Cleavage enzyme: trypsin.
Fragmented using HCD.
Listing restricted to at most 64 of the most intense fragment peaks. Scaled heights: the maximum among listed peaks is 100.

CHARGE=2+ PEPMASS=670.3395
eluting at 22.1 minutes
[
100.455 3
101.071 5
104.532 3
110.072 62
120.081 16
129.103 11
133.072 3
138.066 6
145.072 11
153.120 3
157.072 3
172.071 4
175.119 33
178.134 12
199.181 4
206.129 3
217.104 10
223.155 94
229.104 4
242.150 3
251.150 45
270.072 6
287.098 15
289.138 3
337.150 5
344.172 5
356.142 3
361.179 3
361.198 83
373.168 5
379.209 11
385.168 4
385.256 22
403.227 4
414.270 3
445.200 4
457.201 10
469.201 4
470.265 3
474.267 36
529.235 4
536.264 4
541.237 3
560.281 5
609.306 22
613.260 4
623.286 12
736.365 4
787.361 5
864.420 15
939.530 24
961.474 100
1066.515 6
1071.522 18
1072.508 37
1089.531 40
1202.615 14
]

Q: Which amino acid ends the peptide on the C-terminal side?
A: R, arginine.

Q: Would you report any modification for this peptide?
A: No, none.

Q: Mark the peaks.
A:
m/z 175.119: y1 +R
m/z 403.227: y3 +LD
m/z 474.267: y4 +A
m/z 736.365: y6 +FD
m/z 864.420: y8 +GA
m/z 961.474: y9 +P
m/z 1089.531: y10 +Q
m/z 1202.615: y11 +I
m/z 251.150: b2 +HI
m/z 379.209: b3 +Q
m/z 1071.522: y10-H2O
m/z 1072.508: y10-NH3
m/z 536.264: y10-H2O²⁺
m/z 361.198: b3-H2O
m/z 223.155: a2
m/z 242.150: internal IQ
m/z 101.071: immonium Q
m/z 110.072: immonium H
m/z 120.081: immonium F

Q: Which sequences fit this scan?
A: HIQPGAFDALDR - 0.99

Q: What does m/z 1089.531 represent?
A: Identity of m/z 1089.531: y10 - the last 10 residues (QPGAFDALDR), charge 1+.

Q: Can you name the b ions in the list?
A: b2 and b3.

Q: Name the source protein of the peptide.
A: Vasorin (Vasn, Q9CZT5), residues 139 to 150.

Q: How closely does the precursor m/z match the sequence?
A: Taking 670.3413 as the calculated m/z, the error equals -2.7 ppm.